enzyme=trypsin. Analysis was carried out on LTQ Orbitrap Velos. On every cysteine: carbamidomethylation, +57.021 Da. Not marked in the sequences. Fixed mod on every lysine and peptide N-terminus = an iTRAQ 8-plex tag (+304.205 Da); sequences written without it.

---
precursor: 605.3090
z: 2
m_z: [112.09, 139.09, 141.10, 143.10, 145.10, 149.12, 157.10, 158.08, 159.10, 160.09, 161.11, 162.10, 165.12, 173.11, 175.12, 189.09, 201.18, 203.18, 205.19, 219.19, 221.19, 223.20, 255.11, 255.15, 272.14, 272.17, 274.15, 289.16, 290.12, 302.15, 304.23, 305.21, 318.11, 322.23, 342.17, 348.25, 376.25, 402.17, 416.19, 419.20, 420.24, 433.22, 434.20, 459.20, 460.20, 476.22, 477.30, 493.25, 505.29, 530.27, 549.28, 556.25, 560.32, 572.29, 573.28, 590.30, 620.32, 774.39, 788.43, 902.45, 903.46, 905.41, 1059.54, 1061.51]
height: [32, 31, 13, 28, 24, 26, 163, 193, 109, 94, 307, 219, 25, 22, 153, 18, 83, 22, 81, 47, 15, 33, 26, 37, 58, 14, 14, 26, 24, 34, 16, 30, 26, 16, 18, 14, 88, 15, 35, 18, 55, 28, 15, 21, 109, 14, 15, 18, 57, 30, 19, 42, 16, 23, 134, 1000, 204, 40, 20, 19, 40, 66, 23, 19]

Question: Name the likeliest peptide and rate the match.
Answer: AEDPGFNR [99%]

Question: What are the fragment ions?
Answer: y5 = 590.30, b3 = 620.32, y1 = 175.12, y5-NH3 = 573.28, b1 = 376.25, y2-NH3 = 272.14, b2 = 505.29, b6-H2O = 903.46, b5 = 774.39, int. PGFN = 416.19, int. PGF = 302.15, Imm-R-NH3 = 112.09, intact tag = 305.21, y2 = 289.16, y4 = 493.25, y3-NH3 = 419.20, a2 = 477.30, a1 = 348.25, y4-NH3 = 476.22

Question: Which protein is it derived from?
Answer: Heat shock protein 90 (Q5DK78), residues 140 to 147.

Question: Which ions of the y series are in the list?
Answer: y1, y2, y4 and y5.

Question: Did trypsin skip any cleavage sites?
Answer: No, none.

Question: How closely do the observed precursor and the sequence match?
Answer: The theoretical value, m/z 605.3119, yields a relative error of -4.8 ppm.